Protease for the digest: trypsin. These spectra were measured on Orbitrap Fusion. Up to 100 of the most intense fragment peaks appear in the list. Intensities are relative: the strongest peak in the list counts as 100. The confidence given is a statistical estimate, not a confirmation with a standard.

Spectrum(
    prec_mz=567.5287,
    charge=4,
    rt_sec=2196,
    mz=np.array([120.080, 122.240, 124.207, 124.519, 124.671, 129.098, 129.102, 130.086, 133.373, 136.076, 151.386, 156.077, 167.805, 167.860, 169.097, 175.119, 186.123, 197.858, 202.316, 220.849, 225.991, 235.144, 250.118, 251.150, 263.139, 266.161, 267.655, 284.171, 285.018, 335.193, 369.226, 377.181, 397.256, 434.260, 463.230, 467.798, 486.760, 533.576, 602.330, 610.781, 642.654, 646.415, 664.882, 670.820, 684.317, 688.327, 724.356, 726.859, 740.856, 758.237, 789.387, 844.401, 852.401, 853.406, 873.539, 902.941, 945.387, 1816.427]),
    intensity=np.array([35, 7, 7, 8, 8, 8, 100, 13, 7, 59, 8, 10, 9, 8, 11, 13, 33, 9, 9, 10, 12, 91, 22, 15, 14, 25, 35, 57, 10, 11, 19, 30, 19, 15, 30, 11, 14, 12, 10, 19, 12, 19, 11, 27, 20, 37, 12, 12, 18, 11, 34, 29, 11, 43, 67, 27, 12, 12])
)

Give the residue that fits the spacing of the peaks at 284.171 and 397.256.
The spacing of 113.085 matches leucine or isoleucine (L/I), whose residue mass is 113.084.

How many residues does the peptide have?
It has 18 residues.

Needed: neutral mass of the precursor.
Neutral mass: 2266.086 Da; formula: (m/z − 1.00728) × 4.

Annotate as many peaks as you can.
{"284.171": "y2", "397.256": "y3", "688.327": "y5", "263.139": "y6^3", "602.330": "y9^2", "724.356": "y11^2", "853.406": "y13^2", "902.941": "y14^2", "186.123": "b2", "463.230": "b4", "610.781": "b10^2", "684.317": "b11^2", "740.856": "b12^2", "129.102": "y1-18", "130.086": "y1-17", "266.161": "y2-18", "844.401": "y13-18^2", "169.097": "b2-17", "377.181": "internal NYV", "120.080": "F immonium", "136.076": "Y immonium"}

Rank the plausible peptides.
GKNYVEEEDRFLVC(cam)MLHK 0.99

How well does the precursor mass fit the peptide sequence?
The calculated value is m/z 567.5291, and the resulting error is -0.8 ppm.

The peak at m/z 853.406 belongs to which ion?
That peak, m/z 853.406, is y13^2: the last 13 residues (EEEDRFLVCMLHK), charge 2+.